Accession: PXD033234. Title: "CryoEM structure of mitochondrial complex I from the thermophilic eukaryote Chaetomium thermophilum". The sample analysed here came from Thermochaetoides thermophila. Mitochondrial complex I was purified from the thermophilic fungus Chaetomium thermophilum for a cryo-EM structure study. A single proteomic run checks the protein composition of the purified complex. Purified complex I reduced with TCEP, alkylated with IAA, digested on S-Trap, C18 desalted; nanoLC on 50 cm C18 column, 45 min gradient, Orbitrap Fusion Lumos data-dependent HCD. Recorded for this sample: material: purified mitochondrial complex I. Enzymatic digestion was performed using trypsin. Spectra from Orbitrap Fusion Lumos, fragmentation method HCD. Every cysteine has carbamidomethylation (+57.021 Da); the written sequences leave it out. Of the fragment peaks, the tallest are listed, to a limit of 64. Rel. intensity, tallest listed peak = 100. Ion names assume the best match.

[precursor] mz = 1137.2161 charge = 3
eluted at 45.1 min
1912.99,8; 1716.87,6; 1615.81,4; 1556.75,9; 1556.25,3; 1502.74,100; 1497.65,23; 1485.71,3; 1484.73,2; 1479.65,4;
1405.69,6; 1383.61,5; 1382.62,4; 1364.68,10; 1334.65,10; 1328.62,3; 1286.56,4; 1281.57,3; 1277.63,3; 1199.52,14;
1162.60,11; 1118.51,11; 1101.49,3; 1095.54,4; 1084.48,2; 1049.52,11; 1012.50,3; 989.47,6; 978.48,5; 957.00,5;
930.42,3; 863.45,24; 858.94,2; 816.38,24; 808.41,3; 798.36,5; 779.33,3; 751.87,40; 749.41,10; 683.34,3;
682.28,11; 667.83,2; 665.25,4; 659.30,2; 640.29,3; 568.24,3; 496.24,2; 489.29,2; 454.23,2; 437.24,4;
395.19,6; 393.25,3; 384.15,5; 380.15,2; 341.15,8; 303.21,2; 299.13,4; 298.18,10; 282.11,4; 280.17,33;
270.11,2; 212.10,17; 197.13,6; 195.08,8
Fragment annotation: 195.08 [b2-NH3]; 197.13 [PV internal]; 212.10 [b2]; 270.11 [PGD internal]; 280.17 [PVT-H2O internal]; 282.11 [b3-NH3]; 298.18 [PVT internal]; 299.13 [b3]; 303.21 [y2]; 341.15 [PAGD internal]; 380.15 [YTD internal]; 384.15 [PGDN internal]; 437.24 [PPLE internal]; 454.23 [PAGDI internal]; 489.29 [y3]; 568.24 [b6]; 665.25 [b7-NH3]; 667.83 [y11 2+]; 682.28 [b7]; 749.41 [y5]; 751.87 [y13 2+]; 779.33 [b8]; 808.41 [y14 2+]; 858.94 [y15 2+]; 863.45 [y6]; 957.00 [y17 2+]; 978.48 [y7]; 989.47 [b10]; 1049.52 [y8]; 1101.49 [b11-NH3]; 1118.51 [b11]; 1162.60 [y9]; 1277.63 [y10]; 1281.57 [b12]; 1334.65 [y11]; 1364.68 [y24 2+]; 1382.62 [b13]; 1405.69 [y12]; 1484.73 [y13-H2O]; 1485.71 [y13-NH3]; 1497.65 [b14]; 1502.74 [y13]; 1556.25 [y28 2+]; 1556.75 [y28 2+ M+1]; 1615.81 [y14]; 1716.87 [y15]; 1912.99 [y17]
Assignment: NPSPGDNPPLEYTDPVTIPAGDIADNPYWKR (confident, 99%)
Modifications: none | Elemental formula: C153H225N39O50 | Theoretical neutral mass: 3408.6262 Da | Matched intensity: 84% | Bond coverage: 23 of 30